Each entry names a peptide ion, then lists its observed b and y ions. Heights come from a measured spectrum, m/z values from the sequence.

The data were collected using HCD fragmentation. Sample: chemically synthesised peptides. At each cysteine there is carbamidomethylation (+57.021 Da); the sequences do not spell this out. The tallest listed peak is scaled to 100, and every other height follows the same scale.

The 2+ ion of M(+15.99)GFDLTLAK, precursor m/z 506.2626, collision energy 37
147.11 (74) = y1
205.06 (41) = b2
218.15 (100) = y2
331.23 (45) = y3
352.13 (18) = b3
432.28 (55) = y4
467.16 (11) = b4
545.37 (39) = y5
580.24 (4) = b5
660.39 (70) = y6
681.29 (2) = b6
807.46 (17) = y7
864.48 (25) = y8

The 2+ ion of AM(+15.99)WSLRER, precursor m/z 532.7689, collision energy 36
175.12 (100) = y1
219.08 (29) = b2
287.18 (9) = y4++
304.16 (19) = y2
330.69 (12) = y5++
405.16 (2) = b3
423.73 (80) = y6++
460.26 (6) = y3
497.25 (6) = y7++
573.35 (9) = y4
660.38 (31) = y5
761.38 (2) = b6
846.46 (25) = y6
890.42 (5) = b7

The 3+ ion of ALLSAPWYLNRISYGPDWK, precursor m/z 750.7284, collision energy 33
147.11 (28) = y1
185.13 (69) = b2
298.21 (12) = b3
333.19 (63) = y2
385.24 (6) = b4
456.28 (3) = b5
545.27 (11) = y4
602.29 (20) = y5
756.39 (21) = y12++
765.36 (5) = y6
849.43 (11) = y13++
852.39 (16) = y7
897.95 (100) = y14++
933.47 (24) = y15++
959.50 (4) = b17++
976.99 (37) = y16++
1033.53 (49) = y17++
1235.62 (10) = y10

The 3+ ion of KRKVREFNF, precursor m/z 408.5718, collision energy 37
166.09 (51) = y1
285.20 (10) = b2
334.74 (13) = b5++
399.26 (31) = b6++
413.30 (3) = b3
472.79 (25) = b7++
512.37 (3) = b4
529.81 (100) = b8++

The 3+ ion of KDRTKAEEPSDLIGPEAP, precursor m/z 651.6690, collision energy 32
116.07 (100) = y1
187.11 (22) = y2
244.13 (3) = b2
316.15 (3) = y3
413.20 (10) = y4
629.31 (14) = b11++
685.85 (49) = b12++
742.39 (43) = b13++
770.90 (51) = b14++
819.43 (4) = b15++
829.45 (2) = b7
883.95 (23) = b16++
919.47 (12) = b17++
958.50 (7) = b8
1257.61 (2) = b11

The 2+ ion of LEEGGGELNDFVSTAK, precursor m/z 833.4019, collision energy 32
147.11 (15) = y1
218.15 (17) = y2
243.13 (100) = b2
319.20 (17) = y3
372.18 (10) = b3
406.23 (70) = y4
429.20 (3) = b4
486.22 (2) = b5
505.30 (23) = y5
543.24 (5) = b6
647.82 (1) = y13++
652.37 (25) = y6
672.28 (5) = b7
767.39 (20) = y7
785.37 (2) = b8
881.44 (40) = y8
994.52 (33) = y9
1014.44 (2) = b10
1123.56 (7) = y10
1180.58 (13) = y11
1237.61 (13) = y12
1260.57 (1) = b12
1294.63 (28) = y13
1423.67 (15) = y14
1552.71 (2) = y15

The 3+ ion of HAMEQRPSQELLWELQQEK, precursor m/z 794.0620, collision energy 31
147.11 (34) = y1
209.10 (100) = b2
276.16 (13) = y2
340.14 (7) = b3
377.18 (5) = b6++
404.21 (18) = y3
469.19 (10) = b4
532.27 (16) = y4
597.77 (44) = b10++
645.36 (23) = y5
654.31 (64) = b11++
710.85 (68) = b12++
753.35 (7) = b6
774.40 (21) = y6
803.89 (25) = b13++
814.42 (6) = y13++
868.41 (65) = b14++
924.96 (13) = b15++
960.48 (29) = y7
1021.02 (13) = y16++
1065.49 (4) = b9
1073.56 (15) = y8
1086.54 (58) = y17++
1122.06 (43) = y18++
1194.53 (6) = b10
1307.62 (6) = b11
1420.70 (14) = b12